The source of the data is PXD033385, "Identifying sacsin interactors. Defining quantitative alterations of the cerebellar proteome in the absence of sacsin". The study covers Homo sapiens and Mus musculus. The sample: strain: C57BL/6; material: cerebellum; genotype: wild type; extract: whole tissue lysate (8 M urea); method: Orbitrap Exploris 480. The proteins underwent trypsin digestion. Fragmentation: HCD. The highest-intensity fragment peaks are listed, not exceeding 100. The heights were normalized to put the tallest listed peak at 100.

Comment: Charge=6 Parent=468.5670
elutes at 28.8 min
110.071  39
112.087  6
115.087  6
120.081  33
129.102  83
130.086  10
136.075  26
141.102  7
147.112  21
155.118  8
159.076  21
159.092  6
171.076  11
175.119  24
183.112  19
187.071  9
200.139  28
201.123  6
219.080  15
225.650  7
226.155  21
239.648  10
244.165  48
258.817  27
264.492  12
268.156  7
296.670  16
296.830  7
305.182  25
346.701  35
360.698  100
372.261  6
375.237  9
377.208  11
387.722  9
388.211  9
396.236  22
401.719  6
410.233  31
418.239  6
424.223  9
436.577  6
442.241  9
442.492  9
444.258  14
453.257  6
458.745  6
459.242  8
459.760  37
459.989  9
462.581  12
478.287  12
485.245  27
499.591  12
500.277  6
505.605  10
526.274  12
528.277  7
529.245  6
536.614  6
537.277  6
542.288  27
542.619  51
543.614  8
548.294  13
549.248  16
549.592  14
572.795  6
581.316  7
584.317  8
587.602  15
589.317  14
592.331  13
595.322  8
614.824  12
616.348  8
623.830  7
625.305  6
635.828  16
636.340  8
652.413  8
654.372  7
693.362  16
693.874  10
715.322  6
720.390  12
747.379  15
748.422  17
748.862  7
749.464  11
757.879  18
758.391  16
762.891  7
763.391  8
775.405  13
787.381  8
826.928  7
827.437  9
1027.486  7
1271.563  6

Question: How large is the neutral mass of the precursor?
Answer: (m/z − 1.00728) × 6 = 2805.358 Da.

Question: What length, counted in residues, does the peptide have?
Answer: A total of 24 residues.

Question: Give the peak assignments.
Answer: 147.112: y1, 244.165: y2, 372.261: y3, 635.828: y10++, 424.223: y10+++, 587.602: y14+++, 478.287: b4, 239.648: b4++, 268.156: b5++, 592.331: b6, 296.670: b6++, 720.390: b7, 360.698: b7++, 410.233: b8++, 129.102: y1-H2O, 130.086: y1-NH3, 226.155: y2-H2O, 748.862: y12-H2O++, 401.719: b8-NH3++, 458.745: b9-NH3++, 572.795: b11-NH3++, 375.237: int(FVK), 110.071: immonium H, 112.087: immonium R-NH3, 120.081: immonium F

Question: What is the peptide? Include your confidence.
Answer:
1) RLAHGGQVNLDMEDHRDEDFVKPK | 0.99